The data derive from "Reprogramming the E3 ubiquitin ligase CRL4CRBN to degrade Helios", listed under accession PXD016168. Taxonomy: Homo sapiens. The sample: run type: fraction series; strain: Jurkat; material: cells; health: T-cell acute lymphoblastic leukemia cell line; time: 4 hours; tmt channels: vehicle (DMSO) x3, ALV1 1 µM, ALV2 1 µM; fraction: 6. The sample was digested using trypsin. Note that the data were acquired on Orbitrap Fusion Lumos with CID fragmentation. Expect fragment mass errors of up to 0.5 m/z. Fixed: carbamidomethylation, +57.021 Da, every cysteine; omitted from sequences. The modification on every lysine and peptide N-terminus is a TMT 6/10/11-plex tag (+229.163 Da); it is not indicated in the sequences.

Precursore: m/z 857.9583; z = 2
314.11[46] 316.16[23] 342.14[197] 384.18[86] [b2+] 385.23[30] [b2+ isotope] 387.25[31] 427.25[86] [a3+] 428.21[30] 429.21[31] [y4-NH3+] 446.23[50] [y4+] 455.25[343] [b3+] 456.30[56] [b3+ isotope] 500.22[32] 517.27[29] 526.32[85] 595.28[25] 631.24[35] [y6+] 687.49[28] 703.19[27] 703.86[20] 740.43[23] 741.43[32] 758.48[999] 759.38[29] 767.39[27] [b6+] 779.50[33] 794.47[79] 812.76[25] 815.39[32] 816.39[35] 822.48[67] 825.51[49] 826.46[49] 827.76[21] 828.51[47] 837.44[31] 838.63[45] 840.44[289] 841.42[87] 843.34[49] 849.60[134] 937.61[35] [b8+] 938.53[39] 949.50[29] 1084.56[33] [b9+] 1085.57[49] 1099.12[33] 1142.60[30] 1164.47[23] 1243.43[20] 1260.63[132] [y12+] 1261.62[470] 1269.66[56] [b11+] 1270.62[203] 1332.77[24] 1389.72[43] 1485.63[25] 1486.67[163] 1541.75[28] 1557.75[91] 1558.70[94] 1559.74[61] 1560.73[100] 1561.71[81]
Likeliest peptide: PGAPSQGLFGQPSSR, probability 0.80; something else, probability 0.20
Precursor neutral mass: 1713.902 Da